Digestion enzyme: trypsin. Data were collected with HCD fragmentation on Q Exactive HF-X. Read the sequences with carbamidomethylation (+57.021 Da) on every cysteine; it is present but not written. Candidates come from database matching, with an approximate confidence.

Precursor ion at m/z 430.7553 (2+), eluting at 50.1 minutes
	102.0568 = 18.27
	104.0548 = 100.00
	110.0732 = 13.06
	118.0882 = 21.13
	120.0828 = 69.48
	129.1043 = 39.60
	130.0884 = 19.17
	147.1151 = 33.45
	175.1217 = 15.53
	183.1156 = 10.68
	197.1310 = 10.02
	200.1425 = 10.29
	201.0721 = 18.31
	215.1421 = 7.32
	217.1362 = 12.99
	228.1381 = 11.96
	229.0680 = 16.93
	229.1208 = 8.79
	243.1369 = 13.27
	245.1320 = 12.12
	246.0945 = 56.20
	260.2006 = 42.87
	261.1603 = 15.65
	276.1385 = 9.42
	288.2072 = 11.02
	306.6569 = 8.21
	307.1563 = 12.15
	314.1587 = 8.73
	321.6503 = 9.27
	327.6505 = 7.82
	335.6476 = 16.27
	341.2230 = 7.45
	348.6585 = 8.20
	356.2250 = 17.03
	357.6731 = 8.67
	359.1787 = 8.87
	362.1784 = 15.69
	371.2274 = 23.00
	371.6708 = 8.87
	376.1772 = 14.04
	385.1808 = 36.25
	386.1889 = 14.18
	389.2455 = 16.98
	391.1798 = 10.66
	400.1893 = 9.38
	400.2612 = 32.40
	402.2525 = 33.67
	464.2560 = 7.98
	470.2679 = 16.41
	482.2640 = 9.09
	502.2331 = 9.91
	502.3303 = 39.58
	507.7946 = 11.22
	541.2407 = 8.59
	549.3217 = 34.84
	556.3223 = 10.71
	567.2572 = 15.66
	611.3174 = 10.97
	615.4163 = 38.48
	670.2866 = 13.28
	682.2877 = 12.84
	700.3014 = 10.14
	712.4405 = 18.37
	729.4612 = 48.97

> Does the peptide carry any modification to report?
No.

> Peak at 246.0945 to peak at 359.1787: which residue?
Gap: 113.0842 | Match: leucine or isoleucine (L/I) | Residue mass: 113.0841

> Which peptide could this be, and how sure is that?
{"MNLLELK": "90%", "MNILEIK": "10%"}
These differ only by I and L, which have the same mass.

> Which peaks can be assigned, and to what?
- 104.0548: imm M
- 246.0945: b2
- 729.4612: y6
- 260.2006: y2
- 129.1043: y1-18
- 502.3303: y4
- 615.4163: y5
- 147.1151: y1
- 130.0884: y1-17
- 712.4405: y6-17
- 102.0568: imm E
- 356.2250: y6-18^2
- 389.2455: y3
- 229.0680: b2-17
- 470.2679: NLLE internal
- 359.1787: b3
- 341.2230: NLL internal

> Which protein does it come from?
Putative hemin import ATP-binding protein HrtA (RAK27_12800, A0AAW9K4P1, Carnobacterium maltaromaticum), residues 1 to 7 (not unique: other genes encoding it, 1).

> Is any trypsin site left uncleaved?
No missed cleavages.